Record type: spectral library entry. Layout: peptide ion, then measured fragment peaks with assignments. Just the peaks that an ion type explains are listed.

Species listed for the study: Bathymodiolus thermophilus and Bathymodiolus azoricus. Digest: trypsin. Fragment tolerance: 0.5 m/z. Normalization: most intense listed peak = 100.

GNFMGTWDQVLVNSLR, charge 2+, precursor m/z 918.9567
319.28 12 b3
357.36 6 y3-H2O
375.44 20 y3
450.28 8 b4
472.35 14 y4-NH3
489.35 100 y4
490.45 20 y4 iso1
571.48 8 y5-NH3
588.41 59 y5
589.43 17 y5 iso1
608.33 10 b6
701.52 91 y6
702.52 29 y6 iso1
776.43 11 b7-H2O
777.44 19 b7-NH3
794.53 11 b7
800.58 31 y7
801.49 7 y7 iso1
891.36 9 b8-H2O
892.43 14 b8-NH3
909.84 14 prec-H2O²⁺
928.71 21 y8
929.65 6 y8 iso1
1020.49 9 b9-NH3
1026.64 11 y9-NH3
1043.62 69 y9
1044.70 25 y9 iso1
1118.49 20 b10-H2O
1119.56 32 b10-NH3
1120.67 7 b10-NH3 iso1
1136.50 31 b10
1137.64 10 b10 iso1
1229.73 62 y10
1230.75 30 y10 iso1
1232.57 25 b11-NH3
1233.67 7 b11-NH3 iso1
1249.66 15 b11
1250.72 11 b11 iso1
1313.72 8 y11-NH3
1330.78 36 y11
1331.69 41 b12-NH3
1332.73 13 b12-NH3 iso1
1348.66 38 b12
1349.72 27 b12 iso1
1387.80 48 y12
1388.79 37 y12 iso1
1445.81 8 b13-NH3
1462.75 8 b13
1518.84 11 y13
1549.80 6 b14
1662.90 7 b15
Conf.: 99%

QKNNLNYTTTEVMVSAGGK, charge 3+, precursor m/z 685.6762
261.31 11 y3
332.31 28 y4
419.24 61 y5
420.40 13 y5 iso1
518.21 58 y6
519.23 20 y6 iso1
539.34 25 b9²⁺
649.44 100 y7
650.47 33 y7 iso1
654.12 81 b11²⁺
704.11 31 b12²⁺
748.38 73 y8
749.44 36 y8 iso1
769.52 35 b13²⁺
819.25 50 b14²⁺
862.90 44 b15²⁺
877.47 39 y9
978.51 37 y10
979.50 18 y10 iso1
1079.57 21 y11
Conf.: 99%

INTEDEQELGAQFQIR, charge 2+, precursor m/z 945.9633
563.37 36 y4
691.54 42 y5
692.49 14 y5 iso1
762.48 35 y6
819.53 100 y7
820.49 50 y7 iso1
932.56 44 y8
959.41 10 b8
1054.56 19 b9-H2O
1061.71 26 y9
1112.53 10 b10-NH3
1183.57 14 b11-NH3
1189.70 15 y10
1190.69 12 y10 iso1
Conf.: 99%

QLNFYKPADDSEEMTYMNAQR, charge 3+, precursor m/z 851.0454
303.36 10 y2
486.34 12 b4-NH3
488.31 47 y4
619.27 100 y5
620.38 26 y5 iso1
666.23 16 b5
769.56 37 b13²⁺
782.42 94 y6
783.55 26 y6 iso1
794.48 14 b6
795.36 19 y13²⁺
866.44 12 y7-NH3
876.36 22 b15-H2O²⁺
879.38 11 y15²⁺
883.39 63 y7
884.54 20 y7 iso1
885.69 23 b15²⁺
958.17 42 b16-H2O²⁺
1014.47 23 y8
1089.72 22 b18²⁺ or y18-H2O²⁺
1098.39 21 y18²⁺
1143.52 21 y9
1155.51 29 y19²⁺
1189.08 30 b20²⁺
1279.60 9 b11
1408.82 15 b12
Conf.: 99%

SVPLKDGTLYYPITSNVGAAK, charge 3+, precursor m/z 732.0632
479.49 23 y10²⁺
559.28 3 y6
560.93 15 y11²⁺
619.61 10 b11²⁺
646.51 7 y7
670.36 100 y19³⁺
747.50 8 y8
748.36 3 y8 iso1
860.57 3 y9
861.54 2 y9 iso1
893.65 2 b9-H2O
911.66 3 b9
912.74 2 b9 iso1
957.53 31 y10
958.54 13 y10 iso1
1004.74 26 y19²⁺
1024.63 7 b20²⁺
1074.59 6 b10
1075.55 3 b10 iso1
1237.67 6 b11
1238.60 5 b11 iso1
Conf.: 99%

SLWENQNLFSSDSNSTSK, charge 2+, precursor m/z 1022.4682
369.33 5 b3-H2O
516.29 10 b4
613.34 5 b5-NH3
623.41 19 y6
738.47 11 y7
741.48 9 b6-NH3
825.45 35 y8
826.34 7 y8 iso1
855.46 27 b7-NH3
872.34 14 b7
895.48 8 y9-NH3
912.40 100 y9
922.37 20 y16²⁺
967.52 10 b8-H2O
968.53 19 b8-NH3
969.51 6 b8-NH3 iso1
985.64 34 b8
986.65 15 b8 iso1
1041.61 5 y10-H2O
1042.46 7 y10-NH3
1059.49 99 y10
1060.47 31 y10 iso1
1114.57 9 b9-H2O
1115.64 20 b9-NH3
1132.58 35 b9
1172.70 23 y11
1173.60 6 y11 iso1
1219.72 7 b10
1269.58 8 y12-NH3
1286.60 33 y12
1287.71 20 y12 iso1
1306.61 10 b11
1404.68 4 b12-NH3
1414.65 13 y13
1415.78 5 y13 iso1
1528.79 14 y14
1529.80 13 y14 iso1
1622.86 6 b14
1640.85 7 y15-NH3
1657.89 7 y15
1709.72 6 b15
1880.85 6 b17-NH3
Conf.: 99%